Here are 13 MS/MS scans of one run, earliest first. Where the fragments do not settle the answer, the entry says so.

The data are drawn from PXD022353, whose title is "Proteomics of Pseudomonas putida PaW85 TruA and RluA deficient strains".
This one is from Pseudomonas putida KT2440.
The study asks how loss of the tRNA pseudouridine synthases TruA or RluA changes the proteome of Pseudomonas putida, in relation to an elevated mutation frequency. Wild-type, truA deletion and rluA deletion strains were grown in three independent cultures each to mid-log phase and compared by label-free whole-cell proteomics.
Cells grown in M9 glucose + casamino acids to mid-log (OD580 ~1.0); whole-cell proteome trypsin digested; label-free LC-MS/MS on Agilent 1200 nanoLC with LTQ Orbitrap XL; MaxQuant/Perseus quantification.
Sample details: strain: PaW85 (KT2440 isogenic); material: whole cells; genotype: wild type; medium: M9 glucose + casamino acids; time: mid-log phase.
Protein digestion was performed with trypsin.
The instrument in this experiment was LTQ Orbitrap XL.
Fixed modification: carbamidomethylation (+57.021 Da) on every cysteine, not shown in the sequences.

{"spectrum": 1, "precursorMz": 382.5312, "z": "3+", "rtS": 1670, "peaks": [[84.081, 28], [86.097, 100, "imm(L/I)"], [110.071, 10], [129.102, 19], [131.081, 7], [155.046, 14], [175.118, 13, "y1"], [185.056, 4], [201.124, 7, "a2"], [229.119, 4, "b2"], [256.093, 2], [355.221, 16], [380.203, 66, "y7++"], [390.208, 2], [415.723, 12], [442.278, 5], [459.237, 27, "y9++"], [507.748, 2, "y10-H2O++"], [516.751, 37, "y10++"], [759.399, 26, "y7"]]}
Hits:
#1 LDGTVADIGER (50%)
Observed mass: 1144.572 Da

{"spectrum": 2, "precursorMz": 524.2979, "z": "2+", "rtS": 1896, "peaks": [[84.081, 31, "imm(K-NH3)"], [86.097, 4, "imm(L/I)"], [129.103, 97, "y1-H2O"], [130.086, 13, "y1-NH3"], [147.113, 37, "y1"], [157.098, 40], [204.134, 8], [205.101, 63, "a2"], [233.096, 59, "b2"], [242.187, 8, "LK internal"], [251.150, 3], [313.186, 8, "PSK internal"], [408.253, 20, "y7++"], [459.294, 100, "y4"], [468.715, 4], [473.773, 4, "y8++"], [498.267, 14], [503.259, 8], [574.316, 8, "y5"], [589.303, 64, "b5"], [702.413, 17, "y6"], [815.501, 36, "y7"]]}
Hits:
#1 TMLKDPSKK (98%)
Matched intensity: 88% | Observed mass: 1046.581 Da

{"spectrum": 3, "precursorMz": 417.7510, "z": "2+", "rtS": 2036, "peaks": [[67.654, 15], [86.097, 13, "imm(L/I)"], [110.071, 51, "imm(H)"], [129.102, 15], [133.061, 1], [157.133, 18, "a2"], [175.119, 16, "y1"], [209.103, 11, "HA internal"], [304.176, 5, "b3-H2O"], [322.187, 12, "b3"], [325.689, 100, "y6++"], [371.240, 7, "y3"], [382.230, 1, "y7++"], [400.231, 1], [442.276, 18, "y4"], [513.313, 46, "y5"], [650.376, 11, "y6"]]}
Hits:
#1 AIHAAPVR (98%)
Matched intensity: 90% | Observed mass: 833.487 Da

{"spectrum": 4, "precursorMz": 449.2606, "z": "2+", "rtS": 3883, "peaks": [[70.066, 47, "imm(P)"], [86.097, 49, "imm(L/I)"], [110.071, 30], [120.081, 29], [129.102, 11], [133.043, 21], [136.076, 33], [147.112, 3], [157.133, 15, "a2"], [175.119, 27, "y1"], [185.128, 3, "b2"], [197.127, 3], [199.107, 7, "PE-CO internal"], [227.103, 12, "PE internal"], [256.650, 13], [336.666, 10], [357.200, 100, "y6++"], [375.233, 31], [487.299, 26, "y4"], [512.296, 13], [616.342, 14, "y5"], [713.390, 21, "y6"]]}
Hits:
#1 LAPELQAR (80%)
Observed mass: 896.507 Da

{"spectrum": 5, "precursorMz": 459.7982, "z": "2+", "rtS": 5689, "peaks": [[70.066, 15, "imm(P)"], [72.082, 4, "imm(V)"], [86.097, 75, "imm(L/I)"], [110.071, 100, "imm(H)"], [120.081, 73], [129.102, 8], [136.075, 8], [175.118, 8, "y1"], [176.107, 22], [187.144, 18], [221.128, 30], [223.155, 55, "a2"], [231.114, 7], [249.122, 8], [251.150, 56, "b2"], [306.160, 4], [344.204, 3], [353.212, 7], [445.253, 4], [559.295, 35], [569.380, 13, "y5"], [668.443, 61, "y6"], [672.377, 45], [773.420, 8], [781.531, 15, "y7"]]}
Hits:
#1 HLVAILPR (80%)
Observed mass: 917.582 Da

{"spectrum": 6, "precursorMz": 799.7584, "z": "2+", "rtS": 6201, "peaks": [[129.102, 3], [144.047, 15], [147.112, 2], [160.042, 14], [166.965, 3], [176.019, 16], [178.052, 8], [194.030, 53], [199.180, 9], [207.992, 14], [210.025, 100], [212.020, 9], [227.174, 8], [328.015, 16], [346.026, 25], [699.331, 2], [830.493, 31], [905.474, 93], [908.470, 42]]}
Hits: no peptide assigned
Observed mass: 1597.502 Da

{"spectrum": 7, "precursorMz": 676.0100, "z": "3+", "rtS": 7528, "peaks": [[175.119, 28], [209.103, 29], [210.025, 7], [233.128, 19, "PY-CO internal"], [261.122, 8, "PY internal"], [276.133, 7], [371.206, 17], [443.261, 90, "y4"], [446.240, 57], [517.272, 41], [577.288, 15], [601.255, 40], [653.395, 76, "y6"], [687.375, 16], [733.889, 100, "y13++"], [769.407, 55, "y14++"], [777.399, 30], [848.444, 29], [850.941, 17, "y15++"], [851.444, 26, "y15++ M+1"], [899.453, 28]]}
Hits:
#1 GGNPYAPDRSNPFPLPAQK (90%)
Matched intensity: 53% | Observed mass: 2025.008 Da

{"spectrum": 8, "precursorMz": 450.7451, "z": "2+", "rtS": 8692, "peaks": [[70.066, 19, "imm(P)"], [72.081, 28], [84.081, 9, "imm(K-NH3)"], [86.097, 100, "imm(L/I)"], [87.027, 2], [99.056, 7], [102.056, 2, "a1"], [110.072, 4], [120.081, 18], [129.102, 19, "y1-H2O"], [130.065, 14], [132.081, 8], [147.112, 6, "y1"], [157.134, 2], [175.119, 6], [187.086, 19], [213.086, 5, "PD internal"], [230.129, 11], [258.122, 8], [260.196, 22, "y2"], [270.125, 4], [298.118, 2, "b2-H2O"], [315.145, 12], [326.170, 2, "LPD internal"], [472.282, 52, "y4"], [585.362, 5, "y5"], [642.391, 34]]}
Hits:
#1 EWLPDIK (40%)
#2 EWLPDLK (40%)
The I/L forms fit the peaks equally well.
Observed mass: 899.476 Da

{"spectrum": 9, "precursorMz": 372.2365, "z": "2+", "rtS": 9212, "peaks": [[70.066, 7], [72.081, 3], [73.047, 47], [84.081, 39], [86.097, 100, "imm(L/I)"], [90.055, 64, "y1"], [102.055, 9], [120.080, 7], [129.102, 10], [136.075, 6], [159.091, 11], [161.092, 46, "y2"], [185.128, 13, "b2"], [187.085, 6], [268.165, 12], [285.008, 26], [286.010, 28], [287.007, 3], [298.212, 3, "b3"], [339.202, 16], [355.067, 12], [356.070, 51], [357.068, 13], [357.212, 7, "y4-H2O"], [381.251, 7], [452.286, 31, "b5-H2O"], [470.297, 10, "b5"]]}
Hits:
#1 LALATLAA (75%)
Observed mass: 742.458 Da

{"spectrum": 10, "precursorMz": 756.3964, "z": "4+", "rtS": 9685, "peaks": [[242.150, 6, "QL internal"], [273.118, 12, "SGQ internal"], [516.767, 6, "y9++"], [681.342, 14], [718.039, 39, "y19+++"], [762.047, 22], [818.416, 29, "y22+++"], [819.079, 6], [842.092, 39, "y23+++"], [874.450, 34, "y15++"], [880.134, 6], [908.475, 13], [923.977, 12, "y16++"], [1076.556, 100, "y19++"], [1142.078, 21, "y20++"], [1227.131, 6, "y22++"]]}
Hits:
#1 LSGQLAAVMPAHVIYPQVDNQPAGFSRR (90%)
Matched intensity: 83% | Observed mass: 3021.556 Da

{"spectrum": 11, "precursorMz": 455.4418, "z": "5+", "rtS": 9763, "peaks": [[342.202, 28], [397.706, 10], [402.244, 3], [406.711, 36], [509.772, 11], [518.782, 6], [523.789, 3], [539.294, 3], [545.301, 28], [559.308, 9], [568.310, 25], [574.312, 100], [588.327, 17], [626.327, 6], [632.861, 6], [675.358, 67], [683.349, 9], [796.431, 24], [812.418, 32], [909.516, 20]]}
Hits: unknown
Observed mass: 2272.173 Da

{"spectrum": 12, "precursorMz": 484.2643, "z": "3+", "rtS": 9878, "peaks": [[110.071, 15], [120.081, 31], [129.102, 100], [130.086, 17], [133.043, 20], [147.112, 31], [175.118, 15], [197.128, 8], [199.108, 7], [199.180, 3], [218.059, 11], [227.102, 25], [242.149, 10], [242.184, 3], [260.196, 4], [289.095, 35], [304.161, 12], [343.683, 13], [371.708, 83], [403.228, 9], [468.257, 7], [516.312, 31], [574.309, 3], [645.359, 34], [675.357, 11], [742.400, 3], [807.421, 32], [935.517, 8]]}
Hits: no reliable match
Observed mass: 1449.771 Da

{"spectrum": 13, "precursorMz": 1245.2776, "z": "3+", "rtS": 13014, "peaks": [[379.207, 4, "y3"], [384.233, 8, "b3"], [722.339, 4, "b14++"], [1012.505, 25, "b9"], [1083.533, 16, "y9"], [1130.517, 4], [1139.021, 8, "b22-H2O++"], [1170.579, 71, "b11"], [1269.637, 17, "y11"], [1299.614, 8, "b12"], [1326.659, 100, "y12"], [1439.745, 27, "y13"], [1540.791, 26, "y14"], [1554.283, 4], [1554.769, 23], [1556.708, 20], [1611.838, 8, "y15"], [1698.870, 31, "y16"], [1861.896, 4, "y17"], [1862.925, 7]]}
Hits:
#1 QRVPANMSQTGESGITSQYSATLGVSAYELDLFGR (80%)
#2 QRVPANM(ox)SQTGEAGITSQYSATLGVSAYELDLFGR (10%)
The fragments do not clearly separate these candidates.
Observed mass: 3732.811 Da